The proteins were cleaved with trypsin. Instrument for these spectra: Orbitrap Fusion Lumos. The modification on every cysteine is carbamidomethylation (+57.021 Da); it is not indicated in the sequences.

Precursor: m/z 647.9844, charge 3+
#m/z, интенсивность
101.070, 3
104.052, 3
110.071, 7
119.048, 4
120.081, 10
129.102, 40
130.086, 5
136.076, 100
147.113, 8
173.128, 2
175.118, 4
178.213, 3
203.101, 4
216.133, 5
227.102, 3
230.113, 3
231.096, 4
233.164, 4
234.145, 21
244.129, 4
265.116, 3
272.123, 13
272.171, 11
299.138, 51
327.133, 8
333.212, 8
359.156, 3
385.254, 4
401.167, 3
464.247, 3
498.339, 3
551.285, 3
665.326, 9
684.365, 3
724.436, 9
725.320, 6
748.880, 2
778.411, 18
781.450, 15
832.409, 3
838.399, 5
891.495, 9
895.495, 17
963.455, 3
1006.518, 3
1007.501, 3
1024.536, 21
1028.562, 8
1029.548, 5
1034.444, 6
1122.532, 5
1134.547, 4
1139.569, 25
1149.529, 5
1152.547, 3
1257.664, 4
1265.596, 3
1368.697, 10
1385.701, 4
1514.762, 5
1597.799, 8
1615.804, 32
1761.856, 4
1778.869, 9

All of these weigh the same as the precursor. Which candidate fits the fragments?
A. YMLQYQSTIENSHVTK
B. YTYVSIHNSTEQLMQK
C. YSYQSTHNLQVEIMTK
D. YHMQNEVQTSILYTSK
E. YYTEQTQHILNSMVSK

E - YYTEQTQHILNSMVSK.

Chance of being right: 99%
Ions assigned: y1 = 147.113 | y2 = 234.145 | y3 = 333.212 | y4 = 464.247 | y5 = 551.285 | y6 = 665.326 | y7 = 778.411 | y8 = 891.495 | y9 = 1028.562 | y11 = 1257.664 | y13 = 1514.762 | y14 = 1615.804 | y15 = 1778.869 | b2 = 327.133 | y1-H2O = 129.102 | y1-NH3 = 130.086 | y2-H2O = 216.133 | y12-NH3 = 1368.697 | y12-H2O++ = 684.365 | y13-H2O++ = 748.880 | y14-H2O = 1597.799 | y15-NH3 = 1761.856 | a2 = 299.138 | internal TE-CO = 203.101 | internal QT = 230.113 | internal TE = 231.096 | internal YT = 265.116 | internal TEQ = 359.156 | imm Q = 101.070 | imm M = 104.052 | imm H = 110.071 | imm Y = 136.076